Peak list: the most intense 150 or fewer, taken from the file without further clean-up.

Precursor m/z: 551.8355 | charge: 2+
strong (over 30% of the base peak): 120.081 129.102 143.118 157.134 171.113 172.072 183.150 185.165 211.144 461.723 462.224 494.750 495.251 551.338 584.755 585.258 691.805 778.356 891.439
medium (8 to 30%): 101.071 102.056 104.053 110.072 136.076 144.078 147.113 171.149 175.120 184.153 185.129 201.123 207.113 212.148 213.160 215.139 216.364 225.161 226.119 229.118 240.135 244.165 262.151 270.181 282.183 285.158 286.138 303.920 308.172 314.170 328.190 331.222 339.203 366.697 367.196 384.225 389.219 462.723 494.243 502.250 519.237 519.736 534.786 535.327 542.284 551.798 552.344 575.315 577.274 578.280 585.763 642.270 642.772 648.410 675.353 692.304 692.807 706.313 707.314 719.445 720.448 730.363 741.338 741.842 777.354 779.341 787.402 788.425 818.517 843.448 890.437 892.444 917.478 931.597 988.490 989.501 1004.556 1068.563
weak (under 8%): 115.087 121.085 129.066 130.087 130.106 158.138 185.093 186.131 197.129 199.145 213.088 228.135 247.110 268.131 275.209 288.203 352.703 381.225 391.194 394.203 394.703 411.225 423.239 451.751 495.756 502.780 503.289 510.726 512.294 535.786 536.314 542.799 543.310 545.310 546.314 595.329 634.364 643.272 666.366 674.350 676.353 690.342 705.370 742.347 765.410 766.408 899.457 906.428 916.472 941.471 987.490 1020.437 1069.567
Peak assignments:
y1 +K	147.11
y2 +K	275.21
y4 +PY	535.33
y5 +L	648.41
y6 +A	719.45
y7 +V	818.52
y8 +L	931.60
b1 +(+43.01)-Q	172.07
b2 +L	285.16
b3 +V	384.23
y1-H2O	129.10
y1-NH3	130.09
b2-NH3	268.13
b3-NH3	367.20
a1	144.08
imm. Q	101.07
imm. Y	136.08
y1-H2O+i	130.11
y6+i	720.45
Top candidate: (+43.01)-QLVALPYKK
Estimated confidence: weak, 40%
Other contenders: none of these [weak, 60%]
Measured neutral mass: 1101.656 Da

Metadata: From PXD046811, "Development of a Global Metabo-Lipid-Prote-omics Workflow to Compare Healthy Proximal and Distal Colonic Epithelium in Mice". Species of origin: Mus musculus. Sample details: genotype: wild type; health: healthy. Digestion: trypsin. Data were collected with HCD fragmentation on Q Exactive HF-X.